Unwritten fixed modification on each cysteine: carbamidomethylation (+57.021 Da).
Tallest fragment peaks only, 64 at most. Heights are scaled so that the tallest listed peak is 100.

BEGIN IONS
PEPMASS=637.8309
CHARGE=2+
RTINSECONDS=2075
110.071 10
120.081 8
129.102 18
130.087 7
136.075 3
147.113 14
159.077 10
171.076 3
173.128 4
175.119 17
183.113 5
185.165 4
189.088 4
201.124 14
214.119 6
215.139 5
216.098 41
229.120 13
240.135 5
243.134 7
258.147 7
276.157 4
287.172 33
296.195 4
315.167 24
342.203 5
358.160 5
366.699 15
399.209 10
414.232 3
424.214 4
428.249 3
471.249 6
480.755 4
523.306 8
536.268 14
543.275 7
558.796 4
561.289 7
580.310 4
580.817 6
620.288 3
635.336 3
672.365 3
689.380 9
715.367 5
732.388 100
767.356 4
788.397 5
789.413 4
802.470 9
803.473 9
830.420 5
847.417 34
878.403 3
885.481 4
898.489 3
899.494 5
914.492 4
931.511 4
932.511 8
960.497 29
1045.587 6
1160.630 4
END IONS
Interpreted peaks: 175.119 [y1] | 399.209 [y3] | 536.268 [y4] | 635.336 [y5] | 732.388 [y6] | 366.699 [y6++] | 847.417 [y7] | 424.214 [y7++] | 960.497 [y8] | 480.755 [y8++] | 558.796 [y10++] | 159.077 [b2] | 216.098 [b3] | 315.167 [b4] | 428.249 [b5] | 543.275 [b6] | 715.367 [y6-NH3] | 287.172 [a4] | 201.124 [int. ID-CO] | 214.119 [int. GGV] | 229.120 [int. ID] | 110.071 [immonium H]
Match: TGGVIDPVHSHR (prob. 99%)
Mods: none | Formula: C54H87N19O17 | Mass error: -4.3 ppm | Measured neutral mass: 1273.647 Da | Residues whose order the peaks leave open: T1-G2, S10-H11

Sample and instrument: This sample is of Bos taurus origin. The sample: strain: Holstein; material: rumen epithelium. Digestion: trypsin. MS2 spectra: HCD, acquired on Q Exactive HF.